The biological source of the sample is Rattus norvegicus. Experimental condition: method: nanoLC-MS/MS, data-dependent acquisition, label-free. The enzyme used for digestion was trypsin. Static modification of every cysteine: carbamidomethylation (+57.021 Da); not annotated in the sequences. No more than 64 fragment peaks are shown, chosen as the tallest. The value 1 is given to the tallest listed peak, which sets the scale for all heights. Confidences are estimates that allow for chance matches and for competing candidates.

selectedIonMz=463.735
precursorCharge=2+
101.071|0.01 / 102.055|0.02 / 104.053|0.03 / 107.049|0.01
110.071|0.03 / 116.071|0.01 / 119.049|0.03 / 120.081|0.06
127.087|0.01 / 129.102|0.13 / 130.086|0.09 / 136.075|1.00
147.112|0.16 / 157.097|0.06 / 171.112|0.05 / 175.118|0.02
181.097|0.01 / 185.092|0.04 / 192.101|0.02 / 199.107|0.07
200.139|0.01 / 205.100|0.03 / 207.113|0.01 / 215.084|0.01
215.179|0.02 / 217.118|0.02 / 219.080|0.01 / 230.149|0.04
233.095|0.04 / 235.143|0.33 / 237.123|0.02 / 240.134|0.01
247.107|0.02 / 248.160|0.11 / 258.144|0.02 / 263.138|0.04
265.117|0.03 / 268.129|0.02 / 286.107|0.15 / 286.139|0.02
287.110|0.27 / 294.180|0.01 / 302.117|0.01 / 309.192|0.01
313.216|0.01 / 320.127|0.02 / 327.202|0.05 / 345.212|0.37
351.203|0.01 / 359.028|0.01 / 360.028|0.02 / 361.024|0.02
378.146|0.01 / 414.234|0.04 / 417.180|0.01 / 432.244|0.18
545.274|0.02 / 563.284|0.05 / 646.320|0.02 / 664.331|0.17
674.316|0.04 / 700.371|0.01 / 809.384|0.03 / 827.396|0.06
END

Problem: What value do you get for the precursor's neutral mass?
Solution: 925.455 Da, which is the difference m/z − 1.00728 multiplied by 2.

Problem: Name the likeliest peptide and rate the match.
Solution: VYTMSPTK (confidence 99%)

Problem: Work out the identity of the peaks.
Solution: 104.053 = immonium M | 129.102 = y1-H2O | 130.086 = y1-NH3 | 136.075 = immonium Y | 147.112 = y1 | 157.097 = SP-CO internal | 171.112 = PT-CO internal | 181.097 = PT-H2O internal | 185.092 = SP internal | 199.107 = PT internal | 205.100 = TM-CO internal | 215.084 = TM-H2O internal | 219.080 = MS internal | 230.149 = y2-H2O | 233.095 = TM internal | 235.143 = a2 | 237.123 = YT-CO internal | 247.107 = YT-H2O internal | 248.160 = y2 | 263.138 = b2 | 265.117 = YT internal | 268.129 = SPT-H2O internal | 286.139 = SPT internal | 302.117 = TMS-H2O internal | 320.127 = TMS internal | 327.202 = y3-H2O | 345.212 = y3 | 414.234 = y4-H2O | 417.180 = TMSP internal | 432.244 = y4 | 545.274 = y5-H2O | 563.284 = y5 | 646.320 = y6-H2O | 664.331 = y6 | 809.384 = y7-H2O | 827.396 = y7

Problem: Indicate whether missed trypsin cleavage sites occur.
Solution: None.

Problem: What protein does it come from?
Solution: Ig gamma-1 chain C region (P20759), residues 227 to 234 (not unique: other genes encoding it, 1).

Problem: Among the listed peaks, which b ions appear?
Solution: b2.